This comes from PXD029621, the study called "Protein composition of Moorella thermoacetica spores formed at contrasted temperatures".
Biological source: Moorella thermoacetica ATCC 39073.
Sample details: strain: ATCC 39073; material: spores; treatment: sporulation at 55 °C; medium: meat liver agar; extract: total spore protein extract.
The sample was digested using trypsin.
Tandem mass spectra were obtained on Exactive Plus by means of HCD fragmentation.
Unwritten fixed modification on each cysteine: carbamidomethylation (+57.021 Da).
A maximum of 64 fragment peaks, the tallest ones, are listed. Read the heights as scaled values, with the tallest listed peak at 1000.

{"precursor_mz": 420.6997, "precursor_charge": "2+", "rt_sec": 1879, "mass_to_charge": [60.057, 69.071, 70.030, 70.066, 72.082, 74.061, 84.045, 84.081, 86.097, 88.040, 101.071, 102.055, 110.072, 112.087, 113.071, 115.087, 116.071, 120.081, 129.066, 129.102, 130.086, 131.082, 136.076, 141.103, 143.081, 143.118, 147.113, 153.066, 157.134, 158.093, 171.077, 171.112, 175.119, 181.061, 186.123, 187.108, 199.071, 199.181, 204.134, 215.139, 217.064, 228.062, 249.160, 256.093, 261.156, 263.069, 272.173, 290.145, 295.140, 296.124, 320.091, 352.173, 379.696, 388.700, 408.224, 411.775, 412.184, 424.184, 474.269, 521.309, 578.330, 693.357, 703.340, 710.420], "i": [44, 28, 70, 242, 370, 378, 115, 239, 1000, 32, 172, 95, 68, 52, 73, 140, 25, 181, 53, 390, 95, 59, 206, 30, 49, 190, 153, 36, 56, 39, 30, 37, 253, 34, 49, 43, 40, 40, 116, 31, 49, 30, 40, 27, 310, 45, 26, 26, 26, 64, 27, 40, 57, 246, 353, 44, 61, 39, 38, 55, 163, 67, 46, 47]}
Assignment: M[Oxidation]DGIFGGK
How sure: 99%
Could also be: none
Modified residues: oxidation on M1; Chemical formula: C36H57N9O12S; Theoretical neutral mass: 839.3847 Da; Explained intensity: 51%; Bonds covered: 7 of 7
Assignments:
mz,ion
84.081,imm K-NH3
86.097,imm L/I
88.040,imm D
120.081,imm F
129.102,y1-H2O
130.086,y1-NH3
147.113,y1
186.123,y2-H2O
187.108,y2-NH3
199.071,b2-CH4SO
204.134,y2
256.093,b3-CH4SO
261.156,y3
263.069,b2
320.091,b3
388.700,precursor-CH4SO++
408.224,y4
412.184,precursor-NH3++
521.309,y5
578.330,y6
693.357,y7